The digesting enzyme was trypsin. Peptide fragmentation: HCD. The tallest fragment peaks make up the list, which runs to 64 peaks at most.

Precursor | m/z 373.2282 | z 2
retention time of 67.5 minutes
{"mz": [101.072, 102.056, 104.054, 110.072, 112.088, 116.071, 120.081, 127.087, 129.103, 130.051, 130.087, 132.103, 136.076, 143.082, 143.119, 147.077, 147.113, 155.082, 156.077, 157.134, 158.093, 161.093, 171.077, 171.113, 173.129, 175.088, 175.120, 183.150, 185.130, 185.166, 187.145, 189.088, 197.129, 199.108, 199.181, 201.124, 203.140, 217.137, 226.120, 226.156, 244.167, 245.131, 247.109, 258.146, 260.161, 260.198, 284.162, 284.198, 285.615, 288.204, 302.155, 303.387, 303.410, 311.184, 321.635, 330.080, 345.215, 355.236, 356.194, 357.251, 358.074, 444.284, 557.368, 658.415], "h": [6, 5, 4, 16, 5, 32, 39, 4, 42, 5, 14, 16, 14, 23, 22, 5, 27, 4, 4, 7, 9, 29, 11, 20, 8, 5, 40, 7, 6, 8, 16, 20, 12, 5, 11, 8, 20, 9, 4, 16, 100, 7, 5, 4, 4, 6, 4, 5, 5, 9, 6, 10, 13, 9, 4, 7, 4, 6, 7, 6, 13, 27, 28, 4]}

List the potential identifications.
STISIPK, 0.99

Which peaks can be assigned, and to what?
[(147.113, "y1"), (244.167, "y2"), (357.251, "y3"), (444.284, "y4"), (557.368, "y5"), (658.415, "y6"), (189.088, "b2"), (129.103, "y1-H2O"), (130.087, "y1-NH3"), (226.156, "y2-H2O"), (171.077, "b2-H2O"), (284.162, "b3-H2O"), (161.093, "a2")]

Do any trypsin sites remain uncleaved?
None present.

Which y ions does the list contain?
y1, y2, y3, y4, y5 and y6.

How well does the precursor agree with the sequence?
Theory gives m/z 373.2264; the error is then +4.9 ppm.